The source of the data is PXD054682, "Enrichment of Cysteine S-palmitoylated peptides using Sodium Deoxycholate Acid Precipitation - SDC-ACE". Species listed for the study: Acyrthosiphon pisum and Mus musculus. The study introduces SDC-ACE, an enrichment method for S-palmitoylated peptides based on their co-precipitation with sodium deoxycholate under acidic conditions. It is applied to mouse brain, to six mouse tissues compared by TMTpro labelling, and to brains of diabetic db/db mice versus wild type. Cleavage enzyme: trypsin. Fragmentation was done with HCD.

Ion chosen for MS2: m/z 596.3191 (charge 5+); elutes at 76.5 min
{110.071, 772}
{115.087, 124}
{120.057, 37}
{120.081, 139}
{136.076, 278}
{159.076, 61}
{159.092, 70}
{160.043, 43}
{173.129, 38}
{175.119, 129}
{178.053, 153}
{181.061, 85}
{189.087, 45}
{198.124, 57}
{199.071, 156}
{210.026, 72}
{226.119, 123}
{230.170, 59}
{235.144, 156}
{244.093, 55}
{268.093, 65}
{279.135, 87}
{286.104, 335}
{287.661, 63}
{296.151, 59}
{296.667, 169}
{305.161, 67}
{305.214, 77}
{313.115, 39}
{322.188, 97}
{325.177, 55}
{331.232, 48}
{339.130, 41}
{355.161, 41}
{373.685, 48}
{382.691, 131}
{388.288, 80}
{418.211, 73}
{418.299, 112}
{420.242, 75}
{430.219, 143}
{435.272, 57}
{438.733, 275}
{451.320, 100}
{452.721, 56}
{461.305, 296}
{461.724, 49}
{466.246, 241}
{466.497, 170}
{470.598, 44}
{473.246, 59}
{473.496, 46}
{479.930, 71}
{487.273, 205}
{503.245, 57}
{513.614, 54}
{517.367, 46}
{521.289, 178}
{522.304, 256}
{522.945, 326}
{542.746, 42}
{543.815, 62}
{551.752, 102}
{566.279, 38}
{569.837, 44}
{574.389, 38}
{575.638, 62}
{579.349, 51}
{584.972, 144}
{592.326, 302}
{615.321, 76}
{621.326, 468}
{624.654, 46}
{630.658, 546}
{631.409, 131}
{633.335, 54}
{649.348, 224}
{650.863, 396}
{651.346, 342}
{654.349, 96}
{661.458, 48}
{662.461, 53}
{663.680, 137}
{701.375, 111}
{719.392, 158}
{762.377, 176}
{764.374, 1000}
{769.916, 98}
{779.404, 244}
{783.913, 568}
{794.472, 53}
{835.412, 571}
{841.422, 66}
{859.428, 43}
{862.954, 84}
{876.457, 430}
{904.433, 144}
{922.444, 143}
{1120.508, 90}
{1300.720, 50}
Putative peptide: [TMTpro]-TRPAQDLVDHEWHVLPQESIFR
Estimated probability: 0.99
Theoretical neutral mass: 2976.5531 Da
Bonds covered: 15 of 21
Source protein: Acetylcholinesterase (Ache, P21836)
Residues: 306-327
Protein's organism: Mus musculus
Measured neutral mass: 2976.559 Da
Order taken from the database: T1-D6, V8-D9
Peaks accounted for: imm. H 110.071, imm. F 120.081, imm. W 159.092, y1 175.119, PQ-CO internal 198.124, PQ internal 226.119, QD internal 244.093, y2-NH3 305.161, whole tag 305.214, y2 322.188, PQE internal 355.161, y7-NH3^2+ 430.219, y3 435.272, y7^2+ 438.733, b10^3+ 479.930, b6^2+ 487.273, y4 522.304, b11^3+ 522.945, b7^2+ 543.815, b12^3+ 584.972, b13^3+ 630.658, y5-H2O 633.335, b9^2+ 650.863, y5 651.346, b14^3+ 663.680, b15^3+ 701.375, b10^2+ 719.392, y6-NH3 762.377, y6 779.404, b11^2+ 783.913, y7-NH3 859.428, y7 876.457, b9 1300.720